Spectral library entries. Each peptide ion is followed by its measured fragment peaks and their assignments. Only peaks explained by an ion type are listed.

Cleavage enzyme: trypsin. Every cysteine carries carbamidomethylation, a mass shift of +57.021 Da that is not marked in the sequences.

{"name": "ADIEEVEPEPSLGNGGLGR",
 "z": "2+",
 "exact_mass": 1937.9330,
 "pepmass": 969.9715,
 "m_z": [429.194, 487.202, 540.222, 558.234, 657.310, 691.355, 743.408, 758.351, 768.336, 786.343, 820.392, 830.448, 927.497, 1012.450, 1056.545, 1153.597, 1938.928],
 "relInt": [3, 4, 5, 22, 29, 2, 5, 8, 4, 51, 3, 3, 44, 5, 2, 20, 100],
 "ann": ["b4", "int(DIEE)", "b5-H2O", "b5", "b6", "y14 2+", "y8", "a7", "b7-H2O", "b7", "y16 2+", "y9", "y10", "b9", "y11", "y12", "precursor"]}
Estimated probability: 99%